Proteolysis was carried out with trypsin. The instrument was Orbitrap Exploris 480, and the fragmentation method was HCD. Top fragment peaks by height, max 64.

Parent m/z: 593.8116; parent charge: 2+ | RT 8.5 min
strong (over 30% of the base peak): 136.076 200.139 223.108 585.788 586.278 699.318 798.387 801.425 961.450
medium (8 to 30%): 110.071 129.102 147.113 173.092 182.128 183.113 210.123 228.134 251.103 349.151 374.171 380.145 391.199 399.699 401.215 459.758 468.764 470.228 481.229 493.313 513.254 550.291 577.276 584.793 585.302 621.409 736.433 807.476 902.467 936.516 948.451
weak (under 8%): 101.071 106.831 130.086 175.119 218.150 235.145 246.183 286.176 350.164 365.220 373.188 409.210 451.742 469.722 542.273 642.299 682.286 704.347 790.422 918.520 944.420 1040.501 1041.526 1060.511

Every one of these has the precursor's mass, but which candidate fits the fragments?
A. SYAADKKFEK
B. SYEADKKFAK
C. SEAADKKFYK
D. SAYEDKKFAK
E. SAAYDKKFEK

B - SYEADKKFAK. Counting the matched b and y ions gives 6 for A, 13 for B, 3 for C, 8 for D and 3 for E.

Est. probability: 99%
Fragment assignments: {"129.102": "y1-H2O+", "130.086": "y1-NH3+", "136.076": "imm(Y)", "147.113": "y1+", "200.139": "y2-H2O+", "218.150": "y2+", "223.108": "a2+", "251.103": "b2+", "365.220": "y3+", "380.145": "b3+", "459.758": "y8-H2O++", "468.764": "y8++", "493.313": "y4+", "550.291": "y9++", "585.302": "p-NH3++", "621.409": "y5+", "736.433": "y6+", "807.476": "y7+", "936.516": "y8+", "1040.501": "b9+"}